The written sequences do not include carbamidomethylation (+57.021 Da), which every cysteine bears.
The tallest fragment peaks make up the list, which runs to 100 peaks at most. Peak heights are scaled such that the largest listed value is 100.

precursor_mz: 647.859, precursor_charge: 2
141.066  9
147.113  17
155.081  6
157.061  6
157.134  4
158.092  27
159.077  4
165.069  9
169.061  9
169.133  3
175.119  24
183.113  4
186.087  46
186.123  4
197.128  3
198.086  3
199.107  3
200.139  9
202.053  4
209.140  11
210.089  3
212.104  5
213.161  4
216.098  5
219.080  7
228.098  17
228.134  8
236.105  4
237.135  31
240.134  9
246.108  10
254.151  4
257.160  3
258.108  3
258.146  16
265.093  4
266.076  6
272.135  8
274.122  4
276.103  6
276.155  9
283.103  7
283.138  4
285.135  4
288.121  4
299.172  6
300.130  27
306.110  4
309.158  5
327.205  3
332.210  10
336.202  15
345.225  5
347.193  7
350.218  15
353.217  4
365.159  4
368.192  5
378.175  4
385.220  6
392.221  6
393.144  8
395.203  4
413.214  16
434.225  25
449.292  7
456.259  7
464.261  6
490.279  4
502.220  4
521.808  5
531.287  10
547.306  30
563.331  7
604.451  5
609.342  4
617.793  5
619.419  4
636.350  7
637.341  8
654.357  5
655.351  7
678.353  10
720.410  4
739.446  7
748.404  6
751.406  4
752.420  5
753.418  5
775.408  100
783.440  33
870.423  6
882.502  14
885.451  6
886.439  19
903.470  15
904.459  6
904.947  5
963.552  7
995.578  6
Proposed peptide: NANLVHVISAEK 0.99
Chemical formula: C56H95N17O18
Calculated monoisotopic mass: 1293.7041 Da
Share of listed intensity explained: 39%
Backbone bonds with an ion: 9 of 11
Measured neutral mass: 1293.703 Da
Stretches of unproven order: N1-A2, H6-V7
Peak assignments:
ion	m/z
b2	186.087
y7	783.440
y5	547.306
b3	300.130
a2	158.092
y4	434.225
y1	147.113
b4	413.214
y2-H2O	258.146
int. LVH	350.218
int. VHV	336.202
y8	882.502
b2-NH3	169.061
y2	276.155
a3	272.135
b3-NH3	283.103
y3	347.193
a4	385.220
y9	995.578
y7²⁺	392.221
b7	748.404
int. ANL	299.172
int. NLVH	464.261
a7	720.410
b4-H2O	395.203
int. SAE	288.121
int. NLV	327.205

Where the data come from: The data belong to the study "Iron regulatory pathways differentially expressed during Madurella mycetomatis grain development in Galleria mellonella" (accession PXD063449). Sample source (organism): Madurella mycetomatis. Madurella mycetomatis grain formation was studied in a Galleria mellonella larval infection model by transcriptomics. Digest: trypsin. Spectra from Q Exactive, fragmentation method HCD.